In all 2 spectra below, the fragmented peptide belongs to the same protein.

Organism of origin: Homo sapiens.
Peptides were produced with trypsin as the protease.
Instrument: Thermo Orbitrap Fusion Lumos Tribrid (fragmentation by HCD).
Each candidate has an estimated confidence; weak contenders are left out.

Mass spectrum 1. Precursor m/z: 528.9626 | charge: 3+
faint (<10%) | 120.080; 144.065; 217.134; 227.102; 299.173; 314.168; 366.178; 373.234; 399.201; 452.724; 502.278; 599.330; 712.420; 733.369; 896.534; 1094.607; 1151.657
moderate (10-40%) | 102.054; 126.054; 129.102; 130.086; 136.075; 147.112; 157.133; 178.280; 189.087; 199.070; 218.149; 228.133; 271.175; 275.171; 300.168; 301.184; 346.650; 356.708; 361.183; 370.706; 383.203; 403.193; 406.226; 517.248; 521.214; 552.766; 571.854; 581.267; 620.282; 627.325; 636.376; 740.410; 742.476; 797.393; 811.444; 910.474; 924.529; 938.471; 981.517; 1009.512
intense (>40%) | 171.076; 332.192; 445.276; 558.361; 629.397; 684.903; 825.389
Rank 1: ESPERPFLAILGGAK
Est. probability: 0.99
Competing matches: none
Ions assigned: a1 (102.05), imm. F (120.08), y1-18 (129.10), y1-17 (130.09), y1 (147.11), a2 (189.09), b2-18 (199.07), y2 (218.15), int PE (227.10), int LGG (228.13), y3 (275.17), int LGGA (299.17), y4 (332.19), int PER (383.20), y5 (445.28), y6 (558.36), y11(2+) (571.85), b5-18 (581.27), int PERPF (627.33), y7 (629.40), y12(2+) (636.38), y13(2+) (684.90), int PERPFL (740.41), y8 (742.48), b7-18 (825.39), b8-18 (938.47), b9-18 (1009.51)

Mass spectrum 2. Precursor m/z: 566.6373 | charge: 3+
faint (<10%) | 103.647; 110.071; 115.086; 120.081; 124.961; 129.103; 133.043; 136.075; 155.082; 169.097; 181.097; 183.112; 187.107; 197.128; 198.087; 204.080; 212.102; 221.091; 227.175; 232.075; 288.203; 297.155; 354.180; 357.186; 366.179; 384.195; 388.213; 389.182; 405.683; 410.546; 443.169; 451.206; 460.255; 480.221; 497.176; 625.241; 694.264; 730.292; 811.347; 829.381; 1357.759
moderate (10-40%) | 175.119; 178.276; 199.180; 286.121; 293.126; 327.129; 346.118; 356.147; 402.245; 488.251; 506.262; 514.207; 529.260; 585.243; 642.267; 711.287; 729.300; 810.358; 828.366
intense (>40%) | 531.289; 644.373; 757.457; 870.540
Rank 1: C(+57.02)ANPAAGSVILLENLR
Est. probability: 0.99
Competing matches: none
Ions assigned: a1 (133.04), int PA (169.10), y1 (175.12), int SV (187.11), int IL-28 (199.18), a2 (204.08), int NP (212.10), int IL (227.18), b2 (232.08), y2 (288.20), int PAAG (297.16), b3 (346.12), int ANPA (354.18), y3 (402.25), b4 (443.17), b5-17 (497.18), b5 (514.21), y4 (531.29), b6 (585.24), b7-17 (625.24), b7 (642.27), y5 (644.37), b8-18 (711.29), b8 (729.30), y6 (757.46), b9-18 (810.36), b9-17 (811.35), b9 (828.37), y7 (870.54)

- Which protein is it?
  Phosphoglycerate kinase 1 (PGK1, P00558).

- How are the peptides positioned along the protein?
  CANPAAGSVILLENLR (108-123), ESPERPFLAILGGAK (202-216).

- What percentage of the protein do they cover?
  Coverage: 31 of 417 residues, 7%.